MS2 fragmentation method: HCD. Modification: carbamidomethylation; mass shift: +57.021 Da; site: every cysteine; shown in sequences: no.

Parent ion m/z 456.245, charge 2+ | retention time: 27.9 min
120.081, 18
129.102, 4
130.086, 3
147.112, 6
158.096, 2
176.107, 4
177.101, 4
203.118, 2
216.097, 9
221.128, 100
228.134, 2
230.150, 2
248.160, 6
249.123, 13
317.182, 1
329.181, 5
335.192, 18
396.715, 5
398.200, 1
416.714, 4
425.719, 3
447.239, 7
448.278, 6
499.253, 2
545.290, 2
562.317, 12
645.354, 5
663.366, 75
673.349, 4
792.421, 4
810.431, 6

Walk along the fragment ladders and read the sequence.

The 2+ precursor ion, m/z 456.245, has neutral mass 910.475 Da.

y series, C-terminal end first, starting from the mass of water plus a proton (19.018):
y1 147.112: +128.094 = K
y2 248.160: +101.048 = T
y3 335.192: +87.032 = S
y4 448.278: +113.086 = L/I
y5 562.317: +114.039 = N
y6 663.366: +101.049 = T
y7 810.431: +147.065 = F
Subtract the last y ion from the whole peptide (MH+): 101.05 = T

Calculated mass 910.476 Da; matched peptide TFTNISTK. These steps cannot tell L from I.

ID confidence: 99%
Assigned peaks:
m/z 120.081: imm F
m/z 129.102: y_1-H2O
m/z 130.086: y_1-NH3
m/z 147.112: y_1
m/z 216.097: int(TN)
m/z 221.128: a_2
m/z 228.134: int(NI)
m/z 230.150: y_2-H2O
m/z 248.160: y_2
m/z 249.123: b_2
m/z 317.182: y_3-H2O
m/z 329.181: int(TNI)
m/z 335.192: y_3
m/z 396.715: y_7-H2O(2+)
m/z 447.239: prec-H2O(2+)
m/z 448.278: y_4
m/z 545.290: y_5-NH3
m/z 562.317: y_5
m/z 645.354: y_6-H2O
m/z 663.366: y_6
m/z 792.421: y_7-H2O
m/z 810.431: y_7